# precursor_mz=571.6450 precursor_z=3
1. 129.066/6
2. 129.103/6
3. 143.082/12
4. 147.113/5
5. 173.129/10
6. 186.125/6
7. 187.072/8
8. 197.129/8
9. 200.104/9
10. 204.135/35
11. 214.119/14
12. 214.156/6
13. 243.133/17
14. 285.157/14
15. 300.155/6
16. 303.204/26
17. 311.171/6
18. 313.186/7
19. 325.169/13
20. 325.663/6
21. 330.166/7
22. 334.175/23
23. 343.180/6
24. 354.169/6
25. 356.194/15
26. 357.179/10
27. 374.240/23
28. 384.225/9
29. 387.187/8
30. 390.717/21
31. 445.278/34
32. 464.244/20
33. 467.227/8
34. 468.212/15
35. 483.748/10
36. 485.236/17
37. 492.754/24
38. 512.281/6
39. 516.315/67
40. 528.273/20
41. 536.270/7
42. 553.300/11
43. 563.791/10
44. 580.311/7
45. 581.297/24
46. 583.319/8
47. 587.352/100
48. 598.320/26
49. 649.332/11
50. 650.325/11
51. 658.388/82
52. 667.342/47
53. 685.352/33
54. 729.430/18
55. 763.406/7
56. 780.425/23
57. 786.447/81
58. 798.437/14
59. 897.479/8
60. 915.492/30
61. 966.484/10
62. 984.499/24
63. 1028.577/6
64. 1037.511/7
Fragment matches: 147.113: y1; 374.240: y4; 786.447: y8; 915.492: y9; 1028.577: y10; 285.157: b2; 356.194: b3; 685.352: b6; 798.437: b7; 129.103: y1-18; 897.479: y9-18; 667.342: b6-18; 780.425: b7-18; 330.166: int LSE
Putative IDs:
* [Carbamidomethyl]-QVALSEIESLDPGAVK [toss-up, 40%]
* other [toss-up, 60%]

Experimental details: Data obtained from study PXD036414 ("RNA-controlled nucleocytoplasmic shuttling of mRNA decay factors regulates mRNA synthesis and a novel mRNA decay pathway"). Source species: Saccharomyces cerevisiae. Conditions of this sample: treatment: anti-FLAG pull-down (bait Xrn1-FLAG); extract: SDS-PAGE in-gel tryptic digest. Digest: trypsin. Precursors were fragmented using HCD; instrument: Q Exactive.